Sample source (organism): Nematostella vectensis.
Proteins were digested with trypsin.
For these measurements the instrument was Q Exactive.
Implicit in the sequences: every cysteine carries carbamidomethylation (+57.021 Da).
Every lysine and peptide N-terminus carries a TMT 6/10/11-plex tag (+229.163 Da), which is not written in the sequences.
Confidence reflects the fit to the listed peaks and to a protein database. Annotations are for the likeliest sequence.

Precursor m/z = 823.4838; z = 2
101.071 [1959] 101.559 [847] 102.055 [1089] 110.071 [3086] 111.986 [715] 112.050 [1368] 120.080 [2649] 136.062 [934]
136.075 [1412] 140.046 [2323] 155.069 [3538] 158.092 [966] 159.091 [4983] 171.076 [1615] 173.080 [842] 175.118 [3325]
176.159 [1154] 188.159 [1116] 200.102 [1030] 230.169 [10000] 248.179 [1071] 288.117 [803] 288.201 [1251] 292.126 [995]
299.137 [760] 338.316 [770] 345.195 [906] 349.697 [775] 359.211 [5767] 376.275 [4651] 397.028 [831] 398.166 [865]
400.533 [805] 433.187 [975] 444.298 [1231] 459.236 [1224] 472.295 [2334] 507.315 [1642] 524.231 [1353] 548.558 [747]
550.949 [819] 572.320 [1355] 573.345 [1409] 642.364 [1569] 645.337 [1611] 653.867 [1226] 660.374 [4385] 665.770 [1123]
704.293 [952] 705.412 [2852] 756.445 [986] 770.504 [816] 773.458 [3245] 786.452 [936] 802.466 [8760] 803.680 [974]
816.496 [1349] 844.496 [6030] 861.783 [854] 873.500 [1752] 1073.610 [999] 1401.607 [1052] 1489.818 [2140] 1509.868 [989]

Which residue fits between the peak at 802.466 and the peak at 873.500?
They sit 71.034 apart, and that matches alanine (A) (residue mass 71.037).

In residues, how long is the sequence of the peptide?
Residues: 11.

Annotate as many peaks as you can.
Imm-E (102.055) | whole tag (230.169) | b(1) (359.211) | y(1) (376.275) | a(2) (444.298) | b(2) (472.295) | y(2) (507.315) | b(3) (573.345) | b(4)-H2O (642.364) | b(4) (660.374) | y(4) (705.412) | b(5) (773.458) | y(5) (802.466) | a(6) (816.496) | b(6) (844.496) | y(6) (873.500) | y(8) (1073.610)

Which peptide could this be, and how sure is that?
EITSLAPPTMK
Certainty: almost certain, 99%
Other possibilities: none

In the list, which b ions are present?
b1, b2, b3, b4, b5 and b6.

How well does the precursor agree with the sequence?
Error in ppm: +0.3 (calculated m/z 823.4836).

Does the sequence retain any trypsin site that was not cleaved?
No.